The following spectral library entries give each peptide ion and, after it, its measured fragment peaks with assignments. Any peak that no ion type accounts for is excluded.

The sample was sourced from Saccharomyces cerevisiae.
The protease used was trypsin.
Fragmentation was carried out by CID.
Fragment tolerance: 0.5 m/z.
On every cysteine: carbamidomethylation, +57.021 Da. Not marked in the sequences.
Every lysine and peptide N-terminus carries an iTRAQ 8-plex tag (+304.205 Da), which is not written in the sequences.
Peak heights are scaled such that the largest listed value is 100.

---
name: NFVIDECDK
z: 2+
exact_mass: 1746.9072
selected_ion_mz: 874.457
mass_to_charge: [1297.55,893.57,970.38,451.26,855.34,566.23,1083.46,761.31,1182.59,419.09,837.38,1022.51,726.34,1312.49,856.32,1298.38,1329.65,750.45]
rel_int: [100,71,62,58,55,36,33,28,25,22,18,17,16,12,12,12,10,7]
label: ["b8","b5","y5","y1","y4","b2 or y2","y6","b4-NH3","y7 or b7","b1 or y4-H2O^2","y4-H2O","b6","y3","y8-NH3","y4+i","b8+i","y8","a4"]
Chance of being right: 0.90

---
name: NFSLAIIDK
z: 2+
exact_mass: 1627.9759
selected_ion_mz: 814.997
mass_to_charge: [1178.56,451.27,950.58,566.27,837.44,1063.59,679.30,766.34,792.52,1210.66,419.25,976.52,1064.53,1179.50,805.96,653.24,748.29,793.59,635.27]
rel_int: [100,99,75,73,64,55,53,43,38,22,16,16,16,16,16,15,14,10,8]
label: ["b8","y1","b6","y2 or b2","b5","y7","y3","b4","y4","y8","b1","y6","y7+i","b8+i","prec-H2O^2","b3","b4-H2O","y4+i","b3-H2O"]
Chance of being right: 0.99

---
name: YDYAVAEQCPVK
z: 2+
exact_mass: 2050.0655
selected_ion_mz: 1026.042
mass_to_charge: [647.45,916.44,1135.65,1404.61,451.30,583.30,987.37,1244.62,817.26,1064.55,1468.58,807.34,1234.73,917.41,1116.43,1305.66,1469.76,935.39,1405.59,1245.45,988.35,1117.34,818.21,1387.50,468.29,1235.63,1136.51,790.43,1376.61]
rel_int: [100,88,64,64,58,54,48,45,44,44,41,38,31,30,27,22,22,20,20,19,19,18,17,17,17,16,14,12,11]
label: ["y3","b5","y7","b9","y1","b2","b6","b8","b4","y6","y10","y4","y8","b5+i","b7","y9","y10+i","y5","b9+i","b8+i","b6+i","b7+i","b4+i","b9-NH3","b1","y8+i","y7+i","y4-NH3","a9"]
Chance of being right: 0.99

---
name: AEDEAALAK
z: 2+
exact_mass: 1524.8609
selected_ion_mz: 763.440
mass_to_charge: [620.19,1004.43,891.41,522.27,451.23,906.50,1075.51,635.32,706.34,820.40,749.22,777.51,1021.52,1150.52,505.24,376.08,754.33,1076.55,1003.43,523.13,348.14,976.42,1151.47,1132.52]
rel_int: [100,92,92,90,79,75,70,53,42,41,38,33,31,30,19,16,13,12,9,9,6,6,6,5]
label: ["b3","b7","b6","y2","y1","y6","b8","y3","y4","b5","b4","y5","y7","y8","b2","b1","prec-H2O^2","b8+i","y7-H2O","y2+i","a1","a7","y8+i","y8-H2O"]
Chance of being right: 0.99